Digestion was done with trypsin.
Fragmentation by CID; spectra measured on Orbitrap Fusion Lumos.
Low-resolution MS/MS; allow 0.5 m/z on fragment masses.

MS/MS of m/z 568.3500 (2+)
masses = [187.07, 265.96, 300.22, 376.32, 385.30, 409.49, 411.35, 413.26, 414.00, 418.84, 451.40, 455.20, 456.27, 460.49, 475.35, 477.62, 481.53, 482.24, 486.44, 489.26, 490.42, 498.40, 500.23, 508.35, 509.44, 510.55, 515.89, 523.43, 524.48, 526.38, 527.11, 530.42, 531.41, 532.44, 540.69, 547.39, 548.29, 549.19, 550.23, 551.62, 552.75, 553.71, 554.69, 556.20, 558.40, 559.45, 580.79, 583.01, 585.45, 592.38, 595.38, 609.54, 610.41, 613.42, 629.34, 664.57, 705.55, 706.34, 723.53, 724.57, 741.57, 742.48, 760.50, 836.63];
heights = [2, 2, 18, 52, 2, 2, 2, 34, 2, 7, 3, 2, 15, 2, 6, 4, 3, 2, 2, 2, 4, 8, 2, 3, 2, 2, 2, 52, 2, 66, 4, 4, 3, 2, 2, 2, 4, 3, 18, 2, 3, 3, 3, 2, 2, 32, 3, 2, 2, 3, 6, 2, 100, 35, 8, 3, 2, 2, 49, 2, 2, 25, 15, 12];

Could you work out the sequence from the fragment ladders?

The neutral mass calculated from the precursor m/z 568.3500 and charge 2+ is 1134.685 Da.

y fragments, read from the C-terminus, starting with one water and one proton (19.018):
y1 376.32: +357.30 = K(+229.16)
y2 523.43: +147.11 = F
y3 610.41: +86.98 = S
y4 723.53: +113.12 = L/I
y5 836.63: +113.10 = L/I
MH+ minus the last y ion: 299.06 = a gap that fits L/I + W (order open)

Take a proton (1.007) as the start and read the b series from the N-terminus:
b? 300.22: +299.21 = a gap that fits L/I + W (order open)
b? 413.26: +113.04 = L/I
b? 526.38: +113.12 = L/I
b? 613.42: +87.04 = S
b? 760.50: +147.08 = F
From the last b ion to the whole peptide (MH+, less water): 357.18 = K(+229.16)

These singly charged ions give only part of the sequence: <gap 299.21>LLSFK(+229.16). Leu and Ile weigh the same, so both are written L.

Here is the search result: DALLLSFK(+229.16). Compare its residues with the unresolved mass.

299.21 = DAL (calculated 299.148)
The whole peptide comes to 1134.685 Da, against 1134.685 measured.

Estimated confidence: near certain
Annotated peaks: b3 (300.22), y1 (376.32), a4 (385.30), b4 (413.26), y5++ (418.84), y6++ (475.35), a5 (498.40), b5-H2O (508.35), y2 (523.43), y2 isotope (524.48), b5 (526.38), precursor-H2O++ (559.45), y3-H2O (592.38), b6-H2O (595.38), y3 (610.41), b6 (613.42), y4 (723.53), y4 isotope (724.57), b7-H2O (742.48), b7 (760.50), y5 (836.63)